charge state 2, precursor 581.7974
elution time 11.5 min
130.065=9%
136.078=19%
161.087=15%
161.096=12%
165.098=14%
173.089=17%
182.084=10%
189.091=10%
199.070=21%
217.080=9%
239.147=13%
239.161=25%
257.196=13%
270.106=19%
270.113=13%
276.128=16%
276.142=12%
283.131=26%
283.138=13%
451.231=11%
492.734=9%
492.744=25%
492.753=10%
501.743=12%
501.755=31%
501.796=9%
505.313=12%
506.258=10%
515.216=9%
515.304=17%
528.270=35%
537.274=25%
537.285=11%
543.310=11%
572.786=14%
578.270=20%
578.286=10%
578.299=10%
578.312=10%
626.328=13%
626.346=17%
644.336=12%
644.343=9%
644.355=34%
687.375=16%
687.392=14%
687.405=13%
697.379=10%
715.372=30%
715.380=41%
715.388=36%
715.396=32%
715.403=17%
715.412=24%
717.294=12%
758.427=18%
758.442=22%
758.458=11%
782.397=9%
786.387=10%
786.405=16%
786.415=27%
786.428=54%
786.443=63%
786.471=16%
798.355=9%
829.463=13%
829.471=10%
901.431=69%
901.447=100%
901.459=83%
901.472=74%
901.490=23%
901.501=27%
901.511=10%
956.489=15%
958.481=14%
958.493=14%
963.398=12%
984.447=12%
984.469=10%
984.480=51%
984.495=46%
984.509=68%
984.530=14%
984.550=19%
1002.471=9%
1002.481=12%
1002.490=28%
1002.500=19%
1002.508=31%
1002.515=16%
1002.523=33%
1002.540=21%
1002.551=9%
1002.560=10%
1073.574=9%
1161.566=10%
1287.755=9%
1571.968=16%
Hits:
- LRSWTAADTAA (firm)
Modified residues: none | Molecular formula: C50H79N15O17 | Monoisotopic mass: 1161.5778 Da | Mass error: +2.1 ppm | Backbone bonds with an ion: 7 of 10 | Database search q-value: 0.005 | Residues the ladder does not order: L1-W4
Peak identities:
- y2, 161.096
- b4, 543.310
- b5, 644.355
- b6, 715.388
- b7, 786.428
- b8, 901.447
- b8(2+), 451.231
- b9, 1002.500
- b9(2+), 501.755
- b10(2+), 537.274
- b5-H2O, 626.346
- b6-H2O, 697.379
- b9-H2O, 984.495
- b9-H2O(2+), 492.753
- b10-H2O(2+), 528.270
- a4, 515.304
- a6, 687.392
- a7, 758.427
- p-H2O(2+), 572.786

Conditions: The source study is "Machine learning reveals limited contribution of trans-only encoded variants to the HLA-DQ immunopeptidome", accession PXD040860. Taxon: Homo sapiens. HLA-DQ-bound peptides were purified with an HLA-DQ-specific antibody from 16 HLA-homozygous B lymphoblastoid cell lines covering 14 frequent HLA-DQ molecules. The data were used to train and evaluate a peptide presentation predictor and to test whether trans-only HLA-DQ alpha/beta variants contribute to the HLA-DQ immunopeptidome. Each cell line's eluate was fractionated by reversed-phase HPLC, and each fraction was run separately. Experimental condition: run type: fraction series; strain: IHW09060; material: HLA-homozygous B lymphoblastoid cells; medium: RPMI with 15% fetal bovine serum and sodium pyruvate; extract: HLA-DQ-bound peptides (SPVL3 antibody affinity eluate); fraction: RP-HPLC fraction 18. Enzyme: none (no digestion step). Instrument for these spectra: TripleTOF 5600.